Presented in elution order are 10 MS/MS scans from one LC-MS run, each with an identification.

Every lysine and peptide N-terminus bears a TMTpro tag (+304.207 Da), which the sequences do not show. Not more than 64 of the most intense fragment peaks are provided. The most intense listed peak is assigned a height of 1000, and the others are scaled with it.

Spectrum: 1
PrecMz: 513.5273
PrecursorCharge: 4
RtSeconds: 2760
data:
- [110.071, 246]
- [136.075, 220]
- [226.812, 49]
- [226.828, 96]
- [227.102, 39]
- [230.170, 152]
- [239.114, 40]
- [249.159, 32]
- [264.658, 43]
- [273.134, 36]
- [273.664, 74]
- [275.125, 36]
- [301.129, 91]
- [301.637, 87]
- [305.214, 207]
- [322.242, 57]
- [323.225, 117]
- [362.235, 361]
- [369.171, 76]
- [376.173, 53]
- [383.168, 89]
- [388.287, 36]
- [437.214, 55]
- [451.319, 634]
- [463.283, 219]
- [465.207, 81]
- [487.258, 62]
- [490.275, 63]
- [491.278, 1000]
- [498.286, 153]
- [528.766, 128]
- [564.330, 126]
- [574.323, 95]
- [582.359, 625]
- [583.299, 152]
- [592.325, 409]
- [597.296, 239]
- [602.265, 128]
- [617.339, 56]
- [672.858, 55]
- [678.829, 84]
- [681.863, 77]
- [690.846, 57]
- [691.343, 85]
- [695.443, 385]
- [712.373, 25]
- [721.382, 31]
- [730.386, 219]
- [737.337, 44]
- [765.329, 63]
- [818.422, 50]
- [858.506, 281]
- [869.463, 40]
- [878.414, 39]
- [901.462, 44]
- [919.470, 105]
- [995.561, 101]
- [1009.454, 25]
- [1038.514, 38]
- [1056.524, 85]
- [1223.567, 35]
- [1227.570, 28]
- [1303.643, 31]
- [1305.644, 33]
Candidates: {"GETPETHHYLMK": "99%"}
PTMs: only the fixed ones
Monoisotopic mass: 2050.0803 Da
Order not fixed by the main ion series: none
Fragment ions: immonium H (110.07), immonium Y (136.08), internal-PE (227.10), internal-TH (239.11), internal-HY-CO (273.13), internal-HH (275.13), internal-HY (301.13), whole tag (305.21), b1 (362.24), internal-THH (376.17), y1 (451.32), a2 (463.28), internal-PETH (465.21), y9 3+ (487.26), b2 (491.28), y5 2+ (498.29), b7 2+ (528.77), a3 (564.33), y2 (582.36), b3 (592.33), b8 2+ (597.30), internal-PETHH (602.27), y7 2+ (617.34), y8-H2O 2+ (672.86), b9 2+ (678.83), y8 2+ (681.86), y3 (695.44), y9-H2O 2+ (721.38), y9 2+ (730.39), internal-PETHHY (765.33), b5 (818.42), y4 (858.51), b6-H2O (901.46), b6 (919.47), y5 (995.56), b7-H2O (1038.51), b7 (1056.52)

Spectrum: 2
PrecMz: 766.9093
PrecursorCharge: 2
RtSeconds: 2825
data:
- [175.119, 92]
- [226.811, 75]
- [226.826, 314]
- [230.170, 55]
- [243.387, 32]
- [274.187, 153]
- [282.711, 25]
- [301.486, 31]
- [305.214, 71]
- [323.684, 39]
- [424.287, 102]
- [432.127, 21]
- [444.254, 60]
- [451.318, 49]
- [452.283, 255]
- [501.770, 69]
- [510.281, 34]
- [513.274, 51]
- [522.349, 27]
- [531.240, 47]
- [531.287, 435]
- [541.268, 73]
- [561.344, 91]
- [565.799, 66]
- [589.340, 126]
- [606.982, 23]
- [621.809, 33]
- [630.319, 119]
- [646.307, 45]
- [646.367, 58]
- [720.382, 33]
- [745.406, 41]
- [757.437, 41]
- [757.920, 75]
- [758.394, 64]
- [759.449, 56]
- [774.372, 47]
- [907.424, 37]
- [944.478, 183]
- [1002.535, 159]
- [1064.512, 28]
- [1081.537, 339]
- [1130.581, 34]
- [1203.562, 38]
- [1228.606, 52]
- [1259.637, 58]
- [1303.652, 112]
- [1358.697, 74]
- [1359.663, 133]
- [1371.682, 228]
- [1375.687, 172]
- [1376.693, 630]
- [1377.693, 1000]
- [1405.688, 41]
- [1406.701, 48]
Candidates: {"FHGLQDQEVR": "99%"}
PTMs: only the fixed ones
Monoisotopic mass: 1531.8068 Da
Order not fixed by the main ion series: none
Fragment ions: y1 (175.12), y2 (274.19), whole tag (305.21), a1 (424.29), b5 2+ (444.25), b1 (452.28), b6 2+ (501.77), y4-H2O (513.27), y4 (531.29), y9 2+ (541.27), a2 (561.34), b7 2+ (565.80), b2 (589.34), b8-NH3 2+ (621.81), b8 2+ (630.32), y5 (646.31), b3 (646.37), p-NH3 2+ (758.39), b4 (759.45), y6 (774.37), y8 (944.48), b6 (1002.54), y9-NH3 (1064.51), y9 (1081.54), b7 (1130.58), b8 (1259.64), b9 (1358.70)

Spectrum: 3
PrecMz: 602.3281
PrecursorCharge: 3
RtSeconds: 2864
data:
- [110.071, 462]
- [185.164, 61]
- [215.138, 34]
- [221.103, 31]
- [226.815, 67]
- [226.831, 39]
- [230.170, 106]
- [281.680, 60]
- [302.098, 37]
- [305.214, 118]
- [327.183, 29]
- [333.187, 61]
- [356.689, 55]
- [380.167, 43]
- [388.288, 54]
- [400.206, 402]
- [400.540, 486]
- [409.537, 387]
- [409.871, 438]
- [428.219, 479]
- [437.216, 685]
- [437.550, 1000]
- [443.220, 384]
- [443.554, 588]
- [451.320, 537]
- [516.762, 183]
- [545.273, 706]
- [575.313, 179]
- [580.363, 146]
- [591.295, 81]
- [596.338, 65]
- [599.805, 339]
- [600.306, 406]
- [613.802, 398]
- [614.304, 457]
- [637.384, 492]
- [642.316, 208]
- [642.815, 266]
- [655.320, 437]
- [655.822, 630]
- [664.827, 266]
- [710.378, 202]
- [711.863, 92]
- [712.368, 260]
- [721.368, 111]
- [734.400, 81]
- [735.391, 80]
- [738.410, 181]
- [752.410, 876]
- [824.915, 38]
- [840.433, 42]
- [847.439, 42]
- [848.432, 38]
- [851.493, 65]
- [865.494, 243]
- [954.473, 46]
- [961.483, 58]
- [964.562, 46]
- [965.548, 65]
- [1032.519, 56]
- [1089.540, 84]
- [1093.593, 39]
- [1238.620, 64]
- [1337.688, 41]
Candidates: {"YVGGGLNQHIESAR": "90%"}
PTMs: only the fixed ones
Monoisotopic mass: 1803.9552 Da
Order not fixed by the main ion series: I10-E11, S12-R14
Fragment ions: immonium H (110.07), whole tag (305.21), y3 (333.19), y6 2+ (356.69), y5 (575.31), y6 (712.37), b5 (738.41), y7 (840.43), b6 (851.49), y8 (954.47), b8 (1093.59), y12 (1238.62), y13 (1337.69)

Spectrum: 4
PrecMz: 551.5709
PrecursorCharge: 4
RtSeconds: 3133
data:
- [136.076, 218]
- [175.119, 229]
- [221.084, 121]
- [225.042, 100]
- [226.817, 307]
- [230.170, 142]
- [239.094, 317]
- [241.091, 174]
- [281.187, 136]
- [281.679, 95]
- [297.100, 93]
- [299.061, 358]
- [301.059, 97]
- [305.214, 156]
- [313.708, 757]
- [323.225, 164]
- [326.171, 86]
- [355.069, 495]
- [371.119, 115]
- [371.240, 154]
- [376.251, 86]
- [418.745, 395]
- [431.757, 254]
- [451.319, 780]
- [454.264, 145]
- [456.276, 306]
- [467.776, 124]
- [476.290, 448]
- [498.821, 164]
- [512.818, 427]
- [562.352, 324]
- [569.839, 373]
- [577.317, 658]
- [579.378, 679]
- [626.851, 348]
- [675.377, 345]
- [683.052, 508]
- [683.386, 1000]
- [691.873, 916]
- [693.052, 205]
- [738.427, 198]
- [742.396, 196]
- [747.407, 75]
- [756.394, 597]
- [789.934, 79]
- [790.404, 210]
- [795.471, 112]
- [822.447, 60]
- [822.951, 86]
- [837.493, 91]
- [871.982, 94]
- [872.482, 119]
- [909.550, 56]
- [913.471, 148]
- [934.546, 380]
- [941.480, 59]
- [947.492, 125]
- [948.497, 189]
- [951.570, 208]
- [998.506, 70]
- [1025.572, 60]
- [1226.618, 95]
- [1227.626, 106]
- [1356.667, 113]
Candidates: {"RVGGSTYQVPVEVRPVR": "99%"}
PTMs: only the fixed ones
Monoisotopic mass: 2202.2558 Da
Order not fixed by the main ion series: G3-T6, V11-E12, V13-R14, P15-V16
Fragment ions: immonium Y (136.08), y1 (175.12), whole tag (305.21), y5 2+ (313.71), internal-PVE (326.17), y3 (371.24), b6 2+ (431.76), y8-NH3 2+ (467.78), y8 2+ (476.29), b8 2+ (577.32), b9 2+ (626.85), b10 2+ (675.38), y6-NH3 (738.43), y15 2+ (822.45), y15 2+ isotope (822.95), y7-NH3 (837.49), y16 2+ (871.98), y16 2+ isotope (872.48), y8-NH3 (934.55), y8 (951.57), b7 (1025.57)

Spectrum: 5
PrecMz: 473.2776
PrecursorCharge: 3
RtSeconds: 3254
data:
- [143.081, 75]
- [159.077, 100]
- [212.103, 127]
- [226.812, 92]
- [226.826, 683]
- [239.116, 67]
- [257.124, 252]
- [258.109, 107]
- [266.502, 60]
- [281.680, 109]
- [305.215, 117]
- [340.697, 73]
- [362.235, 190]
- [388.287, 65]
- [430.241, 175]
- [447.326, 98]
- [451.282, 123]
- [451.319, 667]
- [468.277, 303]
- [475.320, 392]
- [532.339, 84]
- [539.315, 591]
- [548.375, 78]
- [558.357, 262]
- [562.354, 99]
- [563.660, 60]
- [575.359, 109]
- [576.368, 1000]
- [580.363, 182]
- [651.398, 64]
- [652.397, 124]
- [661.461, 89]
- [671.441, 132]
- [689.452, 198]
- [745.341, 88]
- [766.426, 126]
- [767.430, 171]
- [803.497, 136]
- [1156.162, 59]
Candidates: {"YAIDAEK": "99%"}
PTMs: only the fixed ones
Monoisotopic mass: 1416.8110 Da
Order not fixed by the main ion series: none
Fragment ions: y2-H2O 2+ (281.68), whole tag (305.22), y1 (451.32), b1 (468.28), b2 (539.32), y2-H2O (562.35), y2 (580.36), y3 (651.40), b3 (652.40), y4 (766.43), b4 (767.43)

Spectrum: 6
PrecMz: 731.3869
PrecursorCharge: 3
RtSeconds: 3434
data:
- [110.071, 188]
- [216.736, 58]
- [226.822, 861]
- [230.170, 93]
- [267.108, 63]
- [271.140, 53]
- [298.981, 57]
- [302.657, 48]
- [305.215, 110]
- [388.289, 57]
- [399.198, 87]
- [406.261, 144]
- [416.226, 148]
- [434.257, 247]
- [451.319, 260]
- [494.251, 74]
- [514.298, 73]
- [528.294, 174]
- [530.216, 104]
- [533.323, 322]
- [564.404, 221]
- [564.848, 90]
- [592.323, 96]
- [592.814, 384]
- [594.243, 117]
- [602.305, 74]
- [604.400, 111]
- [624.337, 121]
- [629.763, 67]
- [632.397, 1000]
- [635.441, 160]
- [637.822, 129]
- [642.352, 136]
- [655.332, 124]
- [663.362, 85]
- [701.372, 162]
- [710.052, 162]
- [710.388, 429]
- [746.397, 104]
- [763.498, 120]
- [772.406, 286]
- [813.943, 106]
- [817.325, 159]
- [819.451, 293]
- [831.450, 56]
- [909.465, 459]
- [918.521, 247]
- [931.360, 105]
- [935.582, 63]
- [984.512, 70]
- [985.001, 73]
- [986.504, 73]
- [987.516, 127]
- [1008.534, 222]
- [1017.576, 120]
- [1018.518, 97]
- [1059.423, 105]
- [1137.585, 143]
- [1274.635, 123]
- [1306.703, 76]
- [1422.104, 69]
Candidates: {"TADAVGVHEVHAVWPGSR": "99%"}
PTMs: only the fixed ones
Monoisotopic mass: 2191.1459 Da
Order not fixed by the main ion series: A2-D3, V5-G6, P15-R18
Fragment ions: immonium H (110.07), whole tag (305.22), y4-NH3 (399.20), b1 (406.26), y4 (416.23), internal-HAVW (494.25), b8 2+ (528.29), b3 (592.32), b9 2+ (592.81), y5 (602.31), y11 2+ (637.82), b10 2+ (642.35), b4 (663.36), y6 (701.37), b12 2+ (746.40), y7 (772.41), b6 (819.45), y8 (909.47), b7 (918.52), y9 (1008.53), y10 (1137.59), y11 (1274.64)

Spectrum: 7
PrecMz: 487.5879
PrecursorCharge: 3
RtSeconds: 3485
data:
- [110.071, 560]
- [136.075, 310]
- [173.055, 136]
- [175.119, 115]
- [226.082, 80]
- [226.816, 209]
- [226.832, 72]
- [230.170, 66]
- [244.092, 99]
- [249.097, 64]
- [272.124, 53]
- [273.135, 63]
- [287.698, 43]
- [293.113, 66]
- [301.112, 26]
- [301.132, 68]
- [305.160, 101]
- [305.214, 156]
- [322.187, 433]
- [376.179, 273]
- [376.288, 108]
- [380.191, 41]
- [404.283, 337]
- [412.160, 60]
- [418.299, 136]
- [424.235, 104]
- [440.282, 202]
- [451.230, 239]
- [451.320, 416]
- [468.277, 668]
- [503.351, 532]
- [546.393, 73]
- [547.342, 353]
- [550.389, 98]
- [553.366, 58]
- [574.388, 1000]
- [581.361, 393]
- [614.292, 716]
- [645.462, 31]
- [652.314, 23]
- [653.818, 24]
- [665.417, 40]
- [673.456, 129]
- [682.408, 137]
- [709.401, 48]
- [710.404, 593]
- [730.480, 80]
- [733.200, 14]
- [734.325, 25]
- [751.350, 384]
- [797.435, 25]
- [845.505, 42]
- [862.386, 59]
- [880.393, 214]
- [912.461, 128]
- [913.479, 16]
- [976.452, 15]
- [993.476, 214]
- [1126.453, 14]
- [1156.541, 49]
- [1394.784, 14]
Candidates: {"YLEHYEFR": "99%"}
PTMs: only the fixed ones
Monoisotopic mass: 1459.7421 Da
Order not fixed by the main ion series: none
Fragment ions: immonium H (110.07), immonium Y (136.08), y1 (175.12), internal-HY-CO (273.14), internal-YE (293.11), internal-HY (301.13), y2-NH3 (305.16), whole tag (305.21), y2 (322.19), y5 2+ (376.18), internal-LEH (380.19), b4 2+ (424.24), a1 (440.28), y3 (451.23), b1 (468.28), a2 (553.37), b2 (581.36), y4 (614.29), a3 (682.41), b3 (710.40), y5-NH3 (734.33), y5 (751.35), y6-H2O (862.39), y6 (880.39), y7-NH3 (976.45), y7 (993.48)

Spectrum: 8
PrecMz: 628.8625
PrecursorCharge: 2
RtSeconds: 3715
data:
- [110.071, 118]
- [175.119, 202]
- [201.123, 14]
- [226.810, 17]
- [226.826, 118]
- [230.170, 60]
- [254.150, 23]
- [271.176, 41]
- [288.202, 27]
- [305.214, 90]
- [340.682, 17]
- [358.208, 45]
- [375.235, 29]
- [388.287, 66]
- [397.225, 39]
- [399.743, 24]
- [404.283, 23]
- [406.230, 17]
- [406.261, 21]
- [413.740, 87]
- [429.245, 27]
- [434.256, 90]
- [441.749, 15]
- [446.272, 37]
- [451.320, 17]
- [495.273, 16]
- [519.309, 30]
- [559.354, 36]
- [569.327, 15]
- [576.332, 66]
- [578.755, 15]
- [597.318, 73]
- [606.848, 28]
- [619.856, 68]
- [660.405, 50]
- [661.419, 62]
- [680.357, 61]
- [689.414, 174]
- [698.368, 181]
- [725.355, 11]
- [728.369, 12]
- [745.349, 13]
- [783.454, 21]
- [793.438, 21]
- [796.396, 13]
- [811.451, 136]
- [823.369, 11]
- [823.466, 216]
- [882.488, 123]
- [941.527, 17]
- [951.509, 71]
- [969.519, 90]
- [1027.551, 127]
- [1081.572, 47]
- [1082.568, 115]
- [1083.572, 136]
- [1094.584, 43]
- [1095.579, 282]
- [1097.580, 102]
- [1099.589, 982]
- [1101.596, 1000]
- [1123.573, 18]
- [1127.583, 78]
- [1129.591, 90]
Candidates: {"EYTLASLR": "99%"}
PTMs: only the fixed ones
Monoisotopic mass: 1255.7097 Da
Order not fixed by the main ion series: none
Fragment ions: y1 (175.12), y2-NH3 (271.18), y2 (288.20), whole tag (305.21), y3-NH3 (358.21), y3 (375.24), a1 (406.26), y4-NH3 (429.25), b1 (434.26), y4 (446.27), y5 (559.35), a2 (569.33), b2 (597.32), p-H2O 2+ (619.86), y6 (660.41), b3-H2O (680.36), b3 (698.37), a4 (783.45), b4-H2O (793.44), b4 (811.45), y7 (823.47), b5 (882.49), a6 (941.53), b6-H2O (951.51), b6 (969.52)

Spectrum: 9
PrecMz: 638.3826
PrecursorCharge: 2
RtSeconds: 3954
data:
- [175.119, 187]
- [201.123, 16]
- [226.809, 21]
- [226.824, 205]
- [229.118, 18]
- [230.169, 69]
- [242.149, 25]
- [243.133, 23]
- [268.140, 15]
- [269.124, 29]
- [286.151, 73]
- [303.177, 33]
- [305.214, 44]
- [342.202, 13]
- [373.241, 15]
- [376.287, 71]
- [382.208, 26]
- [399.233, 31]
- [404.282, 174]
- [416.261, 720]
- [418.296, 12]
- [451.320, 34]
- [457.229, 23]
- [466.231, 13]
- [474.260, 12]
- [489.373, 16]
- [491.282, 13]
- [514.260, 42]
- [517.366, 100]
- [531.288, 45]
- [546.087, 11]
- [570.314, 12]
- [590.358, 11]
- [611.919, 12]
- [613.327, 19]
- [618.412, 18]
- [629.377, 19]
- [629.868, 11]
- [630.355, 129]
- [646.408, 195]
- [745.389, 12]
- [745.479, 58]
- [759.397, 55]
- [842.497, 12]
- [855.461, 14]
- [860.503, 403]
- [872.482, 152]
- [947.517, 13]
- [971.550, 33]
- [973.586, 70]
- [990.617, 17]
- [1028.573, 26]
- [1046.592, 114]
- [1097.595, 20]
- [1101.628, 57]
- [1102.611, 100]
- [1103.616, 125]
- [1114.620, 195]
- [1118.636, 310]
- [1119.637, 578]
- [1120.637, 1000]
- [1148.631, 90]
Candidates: {"VLEVDLQR": "99%"}
PTMs: only the fixed ones
Monoisotopic mass: 1274.7519 Da
Order not fixed by the main ion series: none
Fragment ions: y1 (175.12), internal-EV-CO (201.12), internal-EV (229.12), internal-LQ (242.15), internal-LE (243.13), y2-NH3 (286.15), y2 (303.18), whole tag (305.21), internal-LEV (342.20), a1 (376.29), y3-NH3 (399.23), b1 (404.28), y3 (416.26), internal-LEVD (457.23), a2 (489.37), y4-NH3 (514.26), b2 (517.37), y4 (531.29), y5-NH3 (613.33), a3 (618.41), p-H2O 2+ (629.38), p-NH3 2+ (629.87), y5 (630.36), b3 (646.41), b4 (745.48), y6 (759.40), b5-H2O (842.50), y7-NH3 (855.46), b5 (860.50), y7 (872.48), b6 (973.59)

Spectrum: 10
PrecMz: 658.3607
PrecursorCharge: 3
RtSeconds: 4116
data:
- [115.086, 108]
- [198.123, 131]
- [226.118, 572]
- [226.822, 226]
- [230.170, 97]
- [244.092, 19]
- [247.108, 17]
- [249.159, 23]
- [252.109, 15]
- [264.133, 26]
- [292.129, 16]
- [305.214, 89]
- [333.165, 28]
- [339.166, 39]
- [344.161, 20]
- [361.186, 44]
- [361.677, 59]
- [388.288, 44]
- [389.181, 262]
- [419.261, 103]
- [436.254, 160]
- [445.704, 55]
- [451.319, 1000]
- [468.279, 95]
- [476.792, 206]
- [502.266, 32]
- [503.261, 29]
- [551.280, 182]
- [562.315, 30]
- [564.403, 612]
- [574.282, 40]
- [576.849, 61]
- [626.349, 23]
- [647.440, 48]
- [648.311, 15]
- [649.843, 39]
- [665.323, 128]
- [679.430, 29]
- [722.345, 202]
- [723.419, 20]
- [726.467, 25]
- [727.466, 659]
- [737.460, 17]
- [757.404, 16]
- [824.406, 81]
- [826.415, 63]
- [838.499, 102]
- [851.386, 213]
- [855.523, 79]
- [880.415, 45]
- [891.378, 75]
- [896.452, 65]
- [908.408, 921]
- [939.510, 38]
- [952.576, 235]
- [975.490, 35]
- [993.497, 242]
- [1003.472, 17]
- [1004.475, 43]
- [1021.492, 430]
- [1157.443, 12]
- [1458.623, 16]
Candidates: {"MDNGEGLPQYIK": "99%"}
PTMs: only the fixed ones
Monoisotopic mass: 1972.0585 Da
Order not fixed by the main ion series: none
Fragment ions: internal-PQ-CO (198.12), internal-PQ (226.12), internal-GEG (244.09), internal-QY-CO (264.13), internal-QY (292.13), whole tag (305.21), internal-PQY (389.18), b1 (436.25), y1 (451.32), y5-NH3 2+ (468.28), y5 2+ (476.79), internal-LPQY (502.27), b2 (551.28), y2 (564.40), b3 (665.32), b4 (722.35), y3 (727.47), y4-NH3 (838.50), b5 (851.39), y4 (855.52), a6 (880.42), b6-NH3 (891.38), b6 (908.41), y5 (952.58), a7 (993.50), b7-H2O (1003.47), b7-NH3 (1004.48), b7 (1021.49)

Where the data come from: The protease used was trypsin. Acquired on Orbitrap Fusion Lumos.